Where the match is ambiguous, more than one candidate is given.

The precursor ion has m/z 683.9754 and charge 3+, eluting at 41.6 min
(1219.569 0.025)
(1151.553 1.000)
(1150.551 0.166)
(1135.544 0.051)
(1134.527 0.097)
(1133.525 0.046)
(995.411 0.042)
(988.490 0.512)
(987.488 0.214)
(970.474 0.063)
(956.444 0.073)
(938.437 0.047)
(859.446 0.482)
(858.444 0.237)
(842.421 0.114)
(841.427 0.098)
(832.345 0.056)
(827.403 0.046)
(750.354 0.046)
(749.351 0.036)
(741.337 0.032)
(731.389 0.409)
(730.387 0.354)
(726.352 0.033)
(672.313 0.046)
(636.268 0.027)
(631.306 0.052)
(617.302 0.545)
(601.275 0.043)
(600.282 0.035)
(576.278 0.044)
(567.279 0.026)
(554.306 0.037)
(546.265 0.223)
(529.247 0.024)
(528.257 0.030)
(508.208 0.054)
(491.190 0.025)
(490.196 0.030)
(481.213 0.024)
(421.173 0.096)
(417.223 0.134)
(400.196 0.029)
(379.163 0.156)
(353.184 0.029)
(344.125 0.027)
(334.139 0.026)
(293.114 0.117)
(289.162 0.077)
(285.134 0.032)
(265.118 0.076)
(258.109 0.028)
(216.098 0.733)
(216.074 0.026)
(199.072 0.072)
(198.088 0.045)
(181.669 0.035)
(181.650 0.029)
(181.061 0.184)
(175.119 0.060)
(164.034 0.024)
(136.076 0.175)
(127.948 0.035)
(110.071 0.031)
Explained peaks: y5+ = 554.306, y7+ = 726.352, y8+ = 827.403, y9+ = 956.444, y10++ = 528.257, b2+ = 285.134, b6+ = 601.275, b7+ = 672.313, b8+ = 832.345, b9+ = 995.411, y9-H2O+ = 938.437, Imm-H = 110.071, Imm-Y = 136.076
Potential peptides: {"HFTGTGAC[Carbamidomethyl]YVETGDHQAAK": "fairly high"}
Mods: carbamidomethylation on C8; Monoisotopic mass: 2048.9010 Da; Matched intensity: 9%; Source protein: Possible dehydrogenase/reductase (Rv0331, O07255); Residues: 331-349; Measured neutral mass: 2048.904 Da

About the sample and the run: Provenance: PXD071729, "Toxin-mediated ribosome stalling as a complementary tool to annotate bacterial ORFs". This one is from Mycobacterium tuberculosis H37Rv. Digestion of the proteins employed trypsin. The mass spectrometer was Orbitrap Eclipse.